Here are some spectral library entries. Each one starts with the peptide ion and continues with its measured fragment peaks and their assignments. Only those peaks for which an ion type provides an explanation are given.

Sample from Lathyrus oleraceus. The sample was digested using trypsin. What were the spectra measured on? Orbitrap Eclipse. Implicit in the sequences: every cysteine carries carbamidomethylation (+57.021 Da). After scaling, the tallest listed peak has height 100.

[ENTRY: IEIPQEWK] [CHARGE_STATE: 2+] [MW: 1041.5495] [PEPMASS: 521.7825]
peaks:
86.096; 48.7 L/I immonium
129.102; 2.8 y1-H2O
130.086; 2.2 y1-NH3
147.113; 3.3 y1
215.139; 51.4 a2
226.119; 7.6 int(PQ)
243.134; 82.0 b2
333.193; 11.0 y2
344.178; 11.0 y5^2+
355.162; 20.2 int(PQE)
356.219; 2.3 b3
400.720; 3.3 y6^2+
444.225; 6.5 y3-H2O
462.236; 7.7 y3
468.246; 4.5 int(EIPQ)
541.241; 9.2 int(PQEW)
572.281; 2.1 y4-H2O
573.269; 3.0 y4-NH3
669.336; 3.5 y5-H2O
687.347; 100.0 y5
782.418; 2.4 y6-H2O
800.431; 37.8 y6
911.462; 3.6 y7-H2O
929.474; 11.5 y7
Probability: 99%

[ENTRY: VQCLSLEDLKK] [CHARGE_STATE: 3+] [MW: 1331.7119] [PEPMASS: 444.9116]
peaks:
129.101; 95.0 y1-H2O
130.085; 26.7 y1-NH3
133.042; 17.0 C(cam) immonium
147.112; 39.1 y1
173.128; 21.1 int(LS-CO)
201.123; 31.1 int(LS)
211.107; 24.5 b2-NH3
228.134; 32.6 b2
242.186; 13.2 int(LK)
246.127; 80.2 int(CL-CO)
274.121; 13.4 int(CL)
275.207; 35.8 y2
343.144; 15.7 int(CLS-H2O)
358.160; 20.4 int(LED)
361.154; 19.8 int(CLS)
388.165; 29.7 b3
388.292; 30.0 y3
503.319; 40.6 y4
608.323; 32.0 y10-H2O^2+
608.816; 19.7 y10-NH3^2+
614.350; 19.1 y5-H2O
632.362; 54.9 y5
745.445; 42.7 y6
832.478; 100.0 y7
945.560; 21.8 y8
Probability: 99%

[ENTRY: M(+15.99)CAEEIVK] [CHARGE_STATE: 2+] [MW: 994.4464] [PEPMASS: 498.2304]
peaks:
84.081; 30.2 K-NH3 immonium
86.096; 30.5 L/I immonium
129.102; 44.5 y1-H2O
130.086; 54.6 y1-NH3
147.113; 82.8 y1
201.087; 8.9 int(AE)
244.075; 10.1 b2-CH4SO
246.181; 50.1 y2
259.093; 8.5 int(EE)
308.074; 31.7 b2
330.129; 22.8 int(AEE)
359.266; 24.0 y3
379.111; 22.1 b3
443.214; 18.0 int(AEEI)
466.232; 100.0 precursor-CH4SO^2+
488.308; 26.6 y4
489.717; 25.9 precursor-NH3^2+
490.159; 14.3 int(CAEE)
508.153; 12.6 b4
573.197; 20.1 b5-CH4SO
599.339; 20.8 y5-H2O
617.350; 64.9 y5
637.195; 26.8 b5
686.280; 25.4 b6-CH4SO
688.386; 96.6 y6
750.281; 8.5 b6
848.417; 35.8 y7
Probability: 99%